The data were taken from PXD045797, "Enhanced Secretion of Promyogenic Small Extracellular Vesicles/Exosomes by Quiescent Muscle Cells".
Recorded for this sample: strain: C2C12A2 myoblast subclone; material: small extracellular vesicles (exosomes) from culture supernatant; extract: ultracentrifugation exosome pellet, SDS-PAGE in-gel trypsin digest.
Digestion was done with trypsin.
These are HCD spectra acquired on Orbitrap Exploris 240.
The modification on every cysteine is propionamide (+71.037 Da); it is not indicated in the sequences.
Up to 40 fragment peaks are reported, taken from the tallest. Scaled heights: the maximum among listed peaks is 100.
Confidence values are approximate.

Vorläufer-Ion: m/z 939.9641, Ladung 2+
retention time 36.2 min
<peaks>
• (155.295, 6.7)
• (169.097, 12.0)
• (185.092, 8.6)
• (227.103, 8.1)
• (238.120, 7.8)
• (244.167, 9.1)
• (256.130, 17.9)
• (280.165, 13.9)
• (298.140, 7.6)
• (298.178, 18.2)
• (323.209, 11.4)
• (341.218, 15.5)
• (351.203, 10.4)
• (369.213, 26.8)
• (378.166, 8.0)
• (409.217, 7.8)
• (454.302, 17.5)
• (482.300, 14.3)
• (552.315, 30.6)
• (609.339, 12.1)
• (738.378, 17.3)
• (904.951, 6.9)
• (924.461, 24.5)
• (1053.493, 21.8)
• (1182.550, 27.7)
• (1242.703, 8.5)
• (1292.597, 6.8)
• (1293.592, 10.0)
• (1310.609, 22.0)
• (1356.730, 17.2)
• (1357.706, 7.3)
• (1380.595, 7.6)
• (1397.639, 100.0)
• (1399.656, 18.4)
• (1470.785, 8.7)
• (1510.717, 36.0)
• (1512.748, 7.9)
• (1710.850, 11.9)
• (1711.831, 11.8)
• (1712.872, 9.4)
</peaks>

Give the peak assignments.
409.217 is y3 +FSR; 609.339 is y5 +SL; 738.378 is y6 +E; 924.461 is y7 +W; 1053.493 is y8 +E; 1182.550 is y9 +E; 1310.609 is y10 +Q; 1397.639 is y11 +S; 1510.717 is y12 +L; 1710.850 is y14 +SL; 169.097 is b2 +AP; 256.130 is b3 +S; 369.213 is b4 +L; 482.300 is b5 +L; 1292.597 is y10-H2O; 1293.592 is y10-NH3; 1380.595 is y11-NH3; 238.120 is b3-H2O; 351.203 is b4-H2O; 341.218 is a4; 454.302 is a5; 185.092 is int PS; 280.165 is int PSL-H2O; 298.178 is int PSL

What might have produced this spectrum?
APSLLSQEEWESLFSR (99%)

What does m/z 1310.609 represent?
The m/z 1310.609 peak is y10, meaning the last 10 residues (QEEWESLFSR), charge 1+.